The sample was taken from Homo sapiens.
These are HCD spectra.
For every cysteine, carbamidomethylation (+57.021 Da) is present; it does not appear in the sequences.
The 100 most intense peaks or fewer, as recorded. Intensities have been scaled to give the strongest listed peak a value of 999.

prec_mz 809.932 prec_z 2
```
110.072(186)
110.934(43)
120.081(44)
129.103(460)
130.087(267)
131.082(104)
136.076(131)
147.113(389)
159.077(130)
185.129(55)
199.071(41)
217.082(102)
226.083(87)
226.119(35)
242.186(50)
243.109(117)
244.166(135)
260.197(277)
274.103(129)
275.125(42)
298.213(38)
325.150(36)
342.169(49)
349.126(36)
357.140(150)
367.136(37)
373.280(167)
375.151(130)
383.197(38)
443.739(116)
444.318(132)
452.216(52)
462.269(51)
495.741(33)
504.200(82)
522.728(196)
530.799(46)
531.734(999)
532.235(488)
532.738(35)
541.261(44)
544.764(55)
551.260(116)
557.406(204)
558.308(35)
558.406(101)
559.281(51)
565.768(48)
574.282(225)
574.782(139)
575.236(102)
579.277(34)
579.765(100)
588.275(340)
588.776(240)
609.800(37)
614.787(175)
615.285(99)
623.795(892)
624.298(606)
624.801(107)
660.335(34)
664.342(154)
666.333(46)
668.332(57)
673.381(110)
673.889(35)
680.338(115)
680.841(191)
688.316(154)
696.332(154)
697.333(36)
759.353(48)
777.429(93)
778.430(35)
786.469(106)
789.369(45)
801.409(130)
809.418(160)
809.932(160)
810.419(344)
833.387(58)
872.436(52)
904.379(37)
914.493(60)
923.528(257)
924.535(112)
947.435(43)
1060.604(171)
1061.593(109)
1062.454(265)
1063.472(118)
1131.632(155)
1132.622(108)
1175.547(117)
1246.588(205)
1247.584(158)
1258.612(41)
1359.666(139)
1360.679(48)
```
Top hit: SADTLAHHNDIALLK, 0.99
Theoretical neutral mass: 1617.8475 Da
Explained intensity: 74%
Backbone bonds with an ion: 13 of 14
Protein match: Urokinase-type plasminogen activator (PLAU, P00749)
Position in protein: 266-280
Organism: Homo sapiens
Order not shown by the fragments: S1-A2
Ion assignments:
mz,ion
147.11,y1+
260.20,y2+
373.28,y3+
444.32,y4+
557.41,y5+
786.47,y7+
923.53,y8+
462.27,y8++
1060.60,y9+
530.80,y9++
1131.63,y10+
673.38,y12++
159.08,b2+
274.10,b3+
375.15,b4+
696.33,b7+
833.39,b8+
947.44,b9+
1062.45,b10+
531.73,b10++
1175.55,b11+
588.28,b11++
1246.59,b12+
623.80,b12++
1359.67,b13+
680.34,b13++
129.10,y1-H2O+
130.09,y1-NH3+
242.19,y2-H2O+
357.14,b4-H2O+
541.26,b6-H2O+
522.73,b10-H2O++
579.28,b11-H2O++
579.77,b11-NH3++
614.79,b12-H2O++
131.08,a2+
668.33,a7+
801.41,precursor-NH3++
809.93,precursor++
185.13,int LA
199.07,int DT-H2O
217.08,int DT
275.13,int HH
298.21,int IAL
367.14,int HND
110.07,immonium H
532.24,b10++ M+1
532.74,b10++ M+2
558.41,y5+ M+1
588.78,b11++ M+1
615.29,b12-H2O++ M+1
624.30,b12++ M+1
624.80,b12++ M+2
673.89,y12++ M+1
697.33,b7+ M+1
924.54,y8+ M+1
1247.58,b12+ M+1
1360.68,b13+ M+1